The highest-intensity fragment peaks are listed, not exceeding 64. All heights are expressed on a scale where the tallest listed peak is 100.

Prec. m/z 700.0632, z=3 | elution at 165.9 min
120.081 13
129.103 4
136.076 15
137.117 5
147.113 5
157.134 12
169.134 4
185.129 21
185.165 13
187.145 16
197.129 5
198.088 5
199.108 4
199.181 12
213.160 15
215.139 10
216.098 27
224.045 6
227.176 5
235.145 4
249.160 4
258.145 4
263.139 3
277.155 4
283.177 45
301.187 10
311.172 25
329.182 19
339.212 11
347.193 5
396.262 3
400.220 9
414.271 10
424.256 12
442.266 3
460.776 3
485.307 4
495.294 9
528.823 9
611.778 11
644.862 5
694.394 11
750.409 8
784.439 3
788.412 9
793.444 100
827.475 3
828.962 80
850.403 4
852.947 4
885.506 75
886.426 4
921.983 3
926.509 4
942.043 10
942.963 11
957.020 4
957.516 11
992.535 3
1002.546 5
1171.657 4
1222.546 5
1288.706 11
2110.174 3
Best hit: GGTILAPTVSAKTIAEQLAEK, probability 0.99
Chemical formula: C92H160N24O31 | Monoisotopic mass: 2097.1681 Da | Intensity explained: 68% | Bonds covered: 10 of 20 | From protein: Probable ATP-dependent RNA helicase DDX46 (DDX46, Q7L014) | Protein positions: 883-903 | Precursor neutral mass: 2097.168 Da | Residues whose order the peaks leave open: G1-T3, P7-T8, S10-K12, T13-I14, A15-L18, A19-E20
Fragment annotation:
ion	m/z
y1-H2O	129.103
y1	147.113
internal-LA-CO	157.134
internal-LA	185.129
internal-TI-CO	187.145
internal-TI-H2O	197.129
b3-H2O	198.088
internal-PT	199.108
internal-IL-CO	199.181
internal-TI	215.139
b3	216.098
internal-IL	227.176
y2-H2O	258.145
a4	301.187
b4-H2O	311.172
b4	329.182
y3	347.193
a5	414.271
b5-H2O	424.256
b5	442.266
b6-H2O	495.294
y12++	644.862
y13++	694.394
y15-H2O++	784.439
y7	788.412
y15++	793.444
y16++	828.962
y17++	885.506
y18++	942.043
y9	1002.546
y12	1288.706

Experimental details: Source species: Homo sapiens. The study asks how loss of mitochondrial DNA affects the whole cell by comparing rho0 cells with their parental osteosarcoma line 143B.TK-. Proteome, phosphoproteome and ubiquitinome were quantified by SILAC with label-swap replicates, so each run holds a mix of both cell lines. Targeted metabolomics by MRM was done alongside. Sample conditions: material: cells; strain: 143B.TK- and its rho0 derivative (mixed); method: SILAC labelling, Q Exactive; silac mix: rho0 cells versus parental 143B.TK- cells. Proteins were proteolysed with trypsin. The spectra were recorded with HCD fragmentation.